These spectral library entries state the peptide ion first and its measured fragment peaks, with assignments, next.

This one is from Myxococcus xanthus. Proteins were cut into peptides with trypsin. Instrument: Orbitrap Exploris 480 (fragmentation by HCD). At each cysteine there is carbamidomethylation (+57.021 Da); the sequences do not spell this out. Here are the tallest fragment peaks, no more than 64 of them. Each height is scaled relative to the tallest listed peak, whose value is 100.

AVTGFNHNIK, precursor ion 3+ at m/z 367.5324
252.109;19
258.146;7 = internal VTG
260.197;7 = y2
297.642;6
298.143;9
313.176;9 = y5²⁺
314.152;5
318.155;6
319.177;7
325.859;6
328.172;9
335.717;6
345.174;9
347.171;17
357.212;5 = y3-NH3
358.691;5
361.183;7
365.191;6 = internal HNI
374.241;16 = y3
375.237;8
378.196;9 = y6-NH3²⁺
378.692;7
386.709;20 = y6²⁺
393.249;8
405.230;5
406.230;7
415.219;45 = y7²⁺
446.239;8
456.738;8 = y8-H2O²⁺
457.235;10 = y8-NH3²⁺
464.288;10
465.743;45 = y8²⁺
470.736;8
474.266;5
479.233;7 = internal NHNI
488.324;12
494.254;13
504.296;10
506.285;5
511.300;19 = y4
513.223;5 = internal FNHN
529.257;5
535.324;9
563.287;5
570.245;10
592.345;100
597.369;6
608.314;8 = y5-NH3
620.309;6
622.321;8
625.345;32 = y5
626.338;8
633.348;6
634.340;8
635.322;7
654.274;5
655.321;5
663.383;28
671.290;14
683.331;7
772.407;17 = y6
784.377;7
812.409;8 = y7-NH3
829.433;23 = y7
P(correct): 99%

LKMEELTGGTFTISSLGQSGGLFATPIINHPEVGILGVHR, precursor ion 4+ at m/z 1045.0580
254.153;11
326.174;15 = internal PEV
357.253;20
385.247;13
468.272;11 = y4
581.369;14
631.320;13 = b5
660.344;10
697.364;16
702.371;12 = b13-H2O²⁺
710.421;21
744.407;9 = b6
746.390;9 = b14-NH3²⁺
780.417;16
789.410;16 = b15-H2O²⁺
798.421;10 = b15²⁺
818.122;13
825.978;60 = y15²⁺
832.453;9
845.449;10 = b7
846.452;18 = b16-NH3²⁺
853.482;82
876.501;45 = y16²⁺
903.510;9 = y17-NH3²⁺
912.022;48 = y17²⁺
912.520;65 = y17²⁺ M+1
913.038;19
977.533;10
985.555;90 = y18²⁺
987.076;17
991.509;15
1039.541;9
1042.109;12 = y19²⁺
1042.590;19
1070.614;36 = y20²⁺
1076.624;30 = y10
1090.117;10 = y21-H2O²⁺
1099.123;100 = y21²⁺
1134.146;16 = y22-NH3²⁺
1142.635;83 = y22²⁺
1144.165;16
1164.598;9
1198.165;15 = y23-NH3²⁺
1199.649;10 = b35³⁺
1206.657;27 = y23²⁺
1213.652;14
1226.686;23 = y24-NH3²⁺
1235.168;66 = y24²⁺
1290.668;11 = b12-H2O
1291.717;11 = y25²⁺
1308.676;20 = b12
1327.737;11 = y12
1335.258;10 = y26²⁺
1335.743;15
1378.777;18 = y27²⁺
1380.800;63
1403.764;10
1421.744;29 = b13
1508.778;12 = b14
1509.855;25
1650.953;20 = y15
1705.969;54
1707.010;24
1708.914;17 = b16
P(correct): 99%

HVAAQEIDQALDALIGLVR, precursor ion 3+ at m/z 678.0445
254.138;3 = b5²⁺
274.188;13 = y2
298.101;3
300.155;17 = internal ALD
308.172;5 = b3
315.130;7 = internal DQA
318.658;15 = b6²⁺
352.199;4
357.178;6 = internal IDQ
358.163;3 = internal EID
361.206;6
375.201;24 = b7²⁺
379.210;11 = b4
387.271;13 = y3
396.235;3
424.205;3 = b8-NH3²⁺
427.266;3 = y4-NH3
428.215;5 = internal IDQA
432.714;19 = b8²⁺
441.226;8
444.293;77 = y4
444.372;3
496.742;18 = b9²⁺
507.267;24 = b5
523.259;4 = b10-H2O²⁺
523.751;5 = b10-NH3²⁺
526.217;4
532.262;60 = b10²⁺
543.241;5
557.377;68 = y5
575.852;6 = y11-H2O²⁺
588.808;8 = b11²⁺
608.312;3 = a6
619.286;4 = b6-NH3
636.310;72 = b6
646.315;16 = b12²⁺
670.462;42 = y6
681.840;7 = b13²⁺
721.402;4 = a7
731.386;6 = b7-H2O
741.498;48 = y7
749.394;48 = b7
756.385;3
819.408;3
846.410;3 = b8-H2O
856.525;100 = y8
864.420;29 = b8
881.440;3
969.608;62 = y9
992.482;21 = b9
1040.647;27 = y10
1045.508;5 = b10-H2O
1046.496;8 = b10-NH3
1063.514;43 = b10
1151.686;3 = y11-NH3
1168.716;6 = y11
1267.722;3
1283.734;8 = y12
1284.736;9 = y12 M+1
1291.639;3 = b12
1292.619;3
1362.672;12 = b13
1475.732;3
1476.728;3
P(correct): 99%